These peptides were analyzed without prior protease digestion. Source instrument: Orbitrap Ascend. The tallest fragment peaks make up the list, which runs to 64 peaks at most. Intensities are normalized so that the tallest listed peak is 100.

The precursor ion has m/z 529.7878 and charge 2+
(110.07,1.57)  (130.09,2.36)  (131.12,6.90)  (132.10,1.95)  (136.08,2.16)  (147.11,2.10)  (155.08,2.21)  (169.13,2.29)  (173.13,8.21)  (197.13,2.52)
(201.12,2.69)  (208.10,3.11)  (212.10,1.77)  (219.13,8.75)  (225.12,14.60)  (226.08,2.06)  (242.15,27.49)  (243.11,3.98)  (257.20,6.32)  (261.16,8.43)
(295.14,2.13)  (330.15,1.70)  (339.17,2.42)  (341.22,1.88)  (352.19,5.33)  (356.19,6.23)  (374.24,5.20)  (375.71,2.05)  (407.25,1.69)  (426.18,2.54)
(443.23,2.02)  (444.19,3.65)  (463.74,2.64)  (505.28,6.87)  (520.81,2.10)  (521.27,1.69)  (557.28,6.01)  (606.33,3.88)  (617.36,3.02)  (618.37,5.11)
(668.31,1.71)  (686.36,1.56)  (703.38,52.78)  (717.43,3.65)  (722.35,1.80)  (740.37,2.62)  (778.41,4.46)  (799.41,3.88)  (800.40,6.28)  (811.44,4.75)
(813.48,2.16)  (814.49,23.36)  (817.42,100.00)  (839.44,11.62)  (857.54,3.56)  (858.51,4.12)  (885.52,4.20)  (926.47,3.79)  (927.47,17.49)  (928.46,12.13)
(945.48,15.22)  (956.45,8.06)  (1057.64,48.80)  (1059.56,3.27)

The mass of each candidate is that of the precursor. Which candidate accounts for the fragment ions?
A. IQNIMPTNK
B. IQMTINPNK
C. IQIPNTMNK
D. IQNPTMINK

D - IQNPTMINK.

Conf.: 0.99
Peak labels: 130.09 = y(1)-NH3 | 147.11 = y(1) | 212.10 = int NP | 225.12 = b(2)-NH3 | 242.15 = b(2) | 243.11 = int QN | 261.16 = y(2) | 330.15 = int PTM | 339.17 = b(3)-NH3 | 352.19 = y(6)^2+ | 356.19 = b(3) | 374.24 = y(3) | 443.23 = int PTMI | 444.19 = int NPTM | 505.28 = y(4) | 521.27 = prec-NH3^2+ | 557.28 = int PTMIN | 606.33 = y(5) | 668.31 = b(6)-NH3 | 686.36 = y(6)-NH3 | 703.38 = y(6) | 799.41 = y(7)-H2O | 800.40 = y(7)-NH3 | 817.42 = y(7) | 927.47 = y(8)-H2O | 928.46 = y(8)-NH3 | 945.48 = y(8)